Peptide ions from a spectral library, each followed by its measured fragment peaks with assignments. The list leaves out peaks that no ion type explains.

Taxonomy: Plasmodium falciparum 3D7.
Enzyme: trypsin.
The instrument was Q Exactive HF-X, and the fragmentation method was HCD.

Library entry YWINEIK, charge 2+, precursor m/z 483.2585
84.082 25 imm. K-NH3
86.097 60 imm. L/I
136.076 100 imm. Y
322.155 14 a2
350.151 7 b2
503.283 6 y4
616.361 20 y5
802.443 4 y6
Chance of being right: 0.95

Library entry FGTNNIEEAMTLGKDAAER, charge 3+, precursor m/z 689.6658
175.120 50 y1
372.179 16 int IEE
446.235 33 y4
561.263 44 y5
581.799 21 y11^2
646.324 45 y12^2
710.840 79 y13^2
746.382 100 y7
767.388 44 y14^2
859.457 48 y8
960.514 76 y9
1091.546 34 y10
1162.585 20 y11
1291.631 19 y12
1420.667 22 y13
Chance of being right: 0.99

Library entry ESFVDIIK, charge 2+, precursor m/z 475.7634
72.082 42 imm. V
84.082 16 imm. K-NH3
86.097 100 imm. L/I
120.081 76 imm. F
129.103 40 y1-H2O
147.113 34 y1
260.198 14 y2
328.187 7 int VDI
373.283 6 y3
488.310 28 y4
587.378 14 y5
734.455 9 y6
Chance of being right: 0.99

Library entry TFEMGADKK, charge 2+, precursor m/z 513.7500
74.061 11 a1
84.045 6 imm. E-H2O
84.082 27 imm. K-NH3
120.082 13 imm. F
129.103 68 y1-H2O
147.113 21 y1
221.129 100 a2
249.124 39 b2
275.208 21 y2
378.167 12 b3
390.237 6 y3
518.298 13 y5
649.345 17 y6
760.376 9 y7-H2O
778.378 29 y7
Chance of being right: 0.99

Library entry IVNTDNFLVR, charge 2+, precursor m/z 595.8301
86.097 100 imm. L/I
87.056 5 imm. N
88.040 5 imm. D
120.082 23 imm. F
175.120 13 y1
185.166 87 a2
213.161 28 b2
387.273 3 y3
480.749 2 y8-H2O^2
534.341 3 y4
763.414 9 y6
864.461 13 y7
960.491 2 y8-H2O
961.476 10 y8-NH3
978.504 51 y8
1077.581 5 y9
Chance of being right: 0.99